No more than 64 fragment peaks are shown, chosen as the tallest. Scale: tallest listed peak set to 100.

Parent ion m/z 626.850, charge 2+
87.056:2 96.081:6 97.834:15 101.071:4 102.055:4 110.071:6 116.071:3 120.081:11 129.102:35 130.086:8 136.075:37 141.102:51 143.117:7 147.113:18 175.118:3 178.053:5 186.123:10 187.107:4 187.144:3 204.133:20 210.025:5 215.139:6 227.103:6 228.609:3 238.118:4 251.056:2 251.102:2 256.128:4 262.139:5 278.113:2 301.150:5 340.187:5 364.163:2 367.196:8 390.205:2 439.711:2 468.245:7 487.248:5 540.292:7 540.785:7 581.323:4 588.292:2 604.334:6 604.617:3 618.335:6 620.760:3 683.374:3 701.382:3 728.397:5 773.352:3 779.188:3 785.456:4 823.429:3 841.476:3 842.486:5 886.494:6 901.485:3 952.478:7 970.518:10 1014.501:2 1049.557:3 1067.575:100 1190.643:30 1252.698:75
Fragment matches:
y1 147.113
y2 204.133
y3 367.196
y4 468.245
y5 581.323
y6 728.397
y7 841.476
y8 970.518
y9 1067.575
b1 186.123
b6 785.456
b7 886.494
b8 1049.557
y1-H2O 129.102
y1-NH3 130.086
y2-NH3 187.107
parent-NH3++ 618.335
int LT-CO 187.144
int LT 215.139
int PE 227.103
int PEL 340.187
int PELFLT 701.382
Imm-E 102.055
Imm-F 120.081
Imm-Y 136.075
Best match: (cam)-KPELFLTYGK
Estimated confidence: medium
Runners-up: K(cam)PELFLTYGK [very low]
The site of the modification is ambiguous.
Precursor neutral mass: 1251.685 Da

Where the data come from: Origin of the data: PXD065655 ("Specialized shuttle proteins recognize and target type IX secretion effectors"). Origin (species): Flavobacterium johnsoniae. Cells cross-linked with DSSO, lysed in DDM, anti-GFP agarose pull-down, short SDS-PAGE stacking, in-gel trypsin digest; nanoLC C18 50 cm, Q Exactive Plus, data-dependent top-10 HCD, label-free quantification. Experimental condition: strain: CJ1827 (streptomycin-resistant derivative of ATCC 17061); material: cell lysate; medium: Casitone Yeast Extract (CYE); extract: anti-GFP co-immunoprecipitation after DSSO cross-linking. The peptides result from digestion with trypsin. Acquired on Q Exactive Plus. Charge deconvolution was applied to those fragments whose charge was readable.